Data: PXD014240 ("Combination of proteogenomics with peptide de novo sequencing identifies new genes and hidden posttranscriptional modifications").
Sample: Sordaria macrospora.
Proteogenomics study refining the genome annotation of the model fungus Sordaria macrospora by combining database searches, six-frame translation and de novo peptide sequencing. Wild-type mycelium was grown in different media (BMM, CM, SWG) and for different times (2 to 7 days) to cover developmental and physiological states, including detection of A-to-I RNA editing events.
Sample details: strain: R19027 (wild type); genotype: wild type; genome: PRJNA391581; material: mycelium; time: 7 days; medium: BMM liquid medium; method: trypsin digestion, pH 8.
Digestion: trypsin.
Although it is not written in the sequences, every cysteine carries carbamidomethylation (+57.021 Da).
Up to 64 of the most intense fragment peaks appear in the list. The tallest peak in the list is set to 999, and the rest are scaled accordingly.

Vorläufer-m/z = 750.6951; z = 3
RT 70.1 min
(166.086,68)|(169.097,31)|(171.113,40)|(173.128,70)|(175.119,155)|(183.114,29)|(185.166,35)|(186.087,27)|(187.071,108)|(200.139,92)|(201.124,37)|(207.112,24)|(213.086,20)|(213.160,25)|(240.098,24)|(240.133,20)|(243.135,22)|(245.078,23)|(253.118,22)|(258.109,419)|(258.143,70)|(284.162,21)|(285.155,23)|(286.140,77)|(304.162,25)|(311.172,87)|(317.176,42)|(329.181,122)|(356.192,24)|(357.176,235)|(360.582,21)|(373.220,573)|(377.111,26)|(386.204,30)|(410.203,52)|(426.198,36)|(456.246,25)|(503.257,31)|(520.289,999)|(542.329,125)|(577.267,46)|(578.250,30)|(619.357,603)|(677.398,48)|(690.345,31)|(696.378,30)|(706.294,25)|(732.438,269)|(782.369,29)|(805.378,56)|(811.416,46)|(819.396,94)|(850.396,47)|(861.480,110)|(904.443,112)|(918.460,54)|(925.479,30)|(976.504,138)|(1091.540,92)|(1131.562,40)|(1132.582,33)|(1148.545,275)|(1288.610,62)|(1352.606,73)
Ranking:
* ADAVVNATGVGM(ox)GDDELVFPTR | high, 99%
Modified residues: oxidation on M12
Molecular formula: C95H152N26O35S
Monoisotopic mass: 2249.0634 Da
Precursor error: +0.0 ppm
Intensity explained: 77%
Precursor neutral mass: 2249.063 Da
Stretches of unproven order: A1-D2, N6-A7, T8-V10, G11-M12, P20-T21
Fragment matches:
171.113,int(AV)
175.119,y1
185.166,int(LV-CO)
186.087,int(NA)
187.071,b2
213.160,int(LV)
240.098,b3-H2O
240.133,int(TGV-H2O)
243.135,int(EL)
245.078,int(DE)
258.109,b3
258.143,int(TGV)
285.155,int(VNA)
286.140,int(DAV)
329.181,a4
356.192,y3-NH3
357.176,b4
373.220,y3
377.111,int(GM(ox)GD)
386.204,int(VNAT)
456.246,b5
503.257,y4-NH3
520.289,y4
619.357,y5
732.438,y6
782.369,b9-NH3
805.378,y15(2+)
861.480,y7
976.504,y8
1091.540,y9
1148.545,y10
1288.610,y12-CH4SO
1352.606,y12